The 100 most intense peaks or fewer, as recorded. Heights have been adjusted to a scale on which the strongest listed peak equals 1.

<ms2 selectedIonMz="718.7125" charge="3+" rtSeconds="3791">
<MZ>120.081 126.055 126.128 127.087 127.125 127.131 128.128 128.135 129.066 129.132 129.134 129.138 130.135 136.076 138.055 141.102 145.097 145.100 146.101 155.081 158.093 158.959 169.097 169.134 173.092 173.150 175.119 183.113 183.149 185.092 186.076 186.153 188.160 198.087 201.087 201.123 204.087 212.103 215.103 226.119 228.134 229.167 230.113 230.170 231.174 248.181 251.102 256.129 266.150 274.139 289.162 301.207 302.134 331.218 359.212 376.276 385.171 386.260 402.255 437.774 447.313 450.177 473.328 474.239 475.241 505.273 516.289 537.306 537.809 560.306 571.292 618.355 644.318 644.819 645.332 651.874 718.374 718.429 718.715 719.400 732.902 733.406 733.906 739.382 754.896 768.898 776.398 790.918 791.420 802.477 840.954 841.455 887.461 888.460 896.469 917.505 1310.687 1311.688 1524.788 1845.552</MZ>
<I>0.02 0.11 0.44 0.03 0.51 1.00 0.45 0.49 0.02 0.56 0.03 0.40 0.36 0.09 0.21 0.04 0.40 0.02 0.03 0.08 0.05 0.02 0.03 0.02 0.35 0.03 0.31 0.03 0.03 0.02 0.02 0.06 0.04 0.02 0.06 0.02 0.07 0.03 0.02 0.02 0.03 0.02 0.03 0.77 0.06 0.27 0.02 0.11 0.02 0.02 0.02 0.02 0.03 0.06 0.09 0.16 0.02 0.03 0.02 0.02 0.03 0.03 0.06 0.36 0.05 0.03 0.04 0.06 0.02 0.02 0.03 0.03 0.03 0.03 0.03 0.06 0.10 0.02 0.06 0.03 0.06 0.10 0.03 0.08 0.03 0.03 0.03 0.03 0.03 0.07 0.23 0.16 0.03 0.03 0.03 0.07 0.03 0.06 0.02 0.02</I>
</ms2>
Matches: {"(+229.16)-EDPPAVAGDRDALLAATSR": "very likely"}
Mods: a TMT 6/10/11-plex tag on the N-terminus
Precursor error: -5.7 ppm
Intensity explained: 65%
Protein match: La ribonucleoprotein 1B (Larp1b, F6U5V1)
Organism: Mus musculus
Observed mass: 2153.116 Da
Labelled peaks: 126.128 = reporter, 127.125 = reporter, 127.131 = reporter, 128.128 = reporter, 128.135 = reporter, 129.132 = reporter, 129.134 = reporter, 129.138 = reporter, 130.135 = reporter, 158.093 = y1-NH3, 175.119 = y1, 228.134 = int(VAG), 230.170 = intact tag, 231.174 = intact tag 13C, 266.150 = int(PPA), 331.218 = a1, 359.212 = b1, 474.239 = b2, 475.241 = b2 13C, 505.273 = y5, 537.306 = y10^2+, 537.809 = y10^2+ 13C, 571.292 = b3, 618.355 = y6, 718.715 = parent^3+, 739.382 = b5, 768.898 = b13^2+, 802.477 = y8, 840.954 = y17^2+, 841.455 = y17^2+ 13C, 896.469 = b16^2+, 917.505 = y9

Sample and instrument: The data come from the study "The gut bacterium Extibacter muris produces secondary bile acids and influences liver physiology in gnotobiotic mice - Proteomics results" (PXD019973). The sample was obtained from Mus musculus. Experimental condition: material: liver. Cleaved with trypsin. Instrument | Q Exactive HF.